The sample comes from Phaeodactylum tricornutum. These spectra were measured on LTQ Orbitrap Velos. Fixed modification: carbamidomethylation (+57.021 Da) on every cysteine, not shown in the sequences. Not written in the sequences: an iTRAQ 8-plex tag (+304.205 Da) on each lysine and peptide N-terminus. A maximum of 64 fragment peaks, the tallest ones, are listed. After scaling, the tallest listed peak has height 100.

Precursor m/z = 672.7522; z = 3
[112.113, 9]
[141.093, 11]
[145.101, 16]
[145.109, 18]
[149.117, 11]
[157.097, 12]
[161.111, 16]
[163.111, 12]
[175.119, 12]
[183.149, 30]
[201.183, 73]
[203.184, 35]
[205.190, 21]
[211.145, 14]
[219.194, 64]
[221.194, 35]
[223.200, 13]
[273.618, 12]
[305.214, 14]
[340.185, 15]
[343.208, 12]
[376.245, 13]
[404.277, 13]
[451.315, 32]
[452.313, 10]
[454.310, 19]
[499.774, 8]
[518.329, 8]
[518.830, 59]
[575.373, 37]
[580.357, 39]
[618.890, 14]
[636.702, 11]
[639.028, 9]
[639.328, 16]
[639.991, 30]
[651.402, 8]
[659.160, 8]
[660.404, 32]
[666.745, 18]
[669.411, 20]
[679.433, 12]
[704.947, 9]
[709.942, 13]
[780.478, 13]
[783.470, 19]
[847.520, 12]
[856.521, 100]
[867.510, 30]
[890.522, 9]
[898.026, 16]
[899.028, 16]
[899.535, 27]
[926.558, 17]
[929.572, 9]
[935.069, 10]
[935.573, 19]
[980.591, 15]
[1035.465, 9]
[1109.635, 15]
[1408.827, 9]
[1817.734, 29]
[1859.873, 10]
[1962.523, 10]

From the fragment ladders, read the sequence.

The precursor appears at m/z 672.7522 with charge 3+; its neutral mass is 2015.235 Da.

y series read C-terminus first; origin at water plus a proton (19.018):
y1 451.315: +432.297 = K(+304.21)
y2 580.357: +129.042 = E
y3 679.433: +99.076 = V
y4 780.478: +101.045 = T
y5 867.510: +87.032 = S
y6 980.591: +113.081 = L/I
y7 1109.635: +129.044 = E
MH+ - last y ion: 906.61 = residues not identified by this step

Sequence with mass gaps: [906.61 Da]ELSTVEK. Leu and Ile weigh the same, so both are written L.

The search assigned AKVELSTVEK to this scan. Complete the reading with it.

- (+304.21)-AK(+304.21)V: calculated 906.611, observed 906.61
Whole peptide: calculated 2015.239 Da, measured 2015.235.

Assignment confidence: near certain
Fragment ions: 451.315 -> y1+; 580.357 -> y2+; 679.433 -> y3+; 780.478 -> y4+; 867.510 -> y5+; 980.591 -> y6+; 1109.635 -> y7+; 376.245 -> b1+; 454.310 -> b3++; 518.830 -> b4++; 575.373 -> b5++; 618.890 -> b6++; 669.411 -> b7++; 783.470 -> b9++; 660.404 -> b7-H2O++; 709.942 -> b8-H2O++; 666.745 -> p-H2O+++; 305.214 -> intact tag; 452.313 -> y1+ isotope